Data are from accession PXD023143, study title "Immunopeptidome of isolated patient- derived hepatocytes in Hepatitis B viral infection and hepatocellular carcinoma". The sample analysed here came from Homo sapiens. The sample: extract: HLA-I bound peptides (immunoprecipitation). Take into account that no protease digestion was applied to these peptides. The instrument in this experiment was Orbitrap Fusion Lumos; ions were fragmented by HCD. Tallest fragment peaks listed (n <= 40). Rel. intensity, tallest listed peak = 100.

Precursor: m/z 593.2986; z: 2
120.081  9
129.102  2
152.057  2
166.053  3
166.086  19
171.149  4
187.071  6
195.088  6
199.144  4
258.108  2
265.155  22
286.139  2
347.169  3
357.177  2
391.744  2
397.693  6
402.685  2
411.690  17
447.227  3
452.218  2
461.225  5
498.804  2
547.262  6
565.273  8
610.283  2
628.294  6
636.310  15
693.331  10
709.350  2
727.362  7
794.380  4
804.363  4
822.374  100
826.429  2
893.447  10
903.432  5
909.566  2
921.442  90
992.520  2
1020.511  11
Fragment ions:
166.086 → y1
265.155 → y2
195.088 → b2
565.273 → b6
636.310 → b7
693.331 → b8
347.169 → b8++
822.374 → b9
411.690 → b9++
921.442 → b10
461.225 → b10++
1020.511 → b11
547.262 → b6-H2O
804.363 → b9-H2O
402.685 → b9-H2O++
903.432 → b10-H2O
452.218 → b10-H2O++
794.380 → a9
893.447 → a10
992.520 → a11
171.149 → int(VV-CO)
187.071 → int(GE)
199.144 → int(VV)
258.108 → int(AGE)
286.139 → int(GEV)
357.177 → int(VAGE)
120.081 → F immonium
Top hit: GHPSSVAGEVVF
Match confidence: high, 99%
Modifications: none; Molecular formula: C53H80N14O17; Monoisotopic mass: 1184.5826 Da; Error: +0.1 ppm; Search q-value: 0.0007; Observed mass: 1184.583 Da; Order not fixed by the main ion series: G1-H2, P3-V6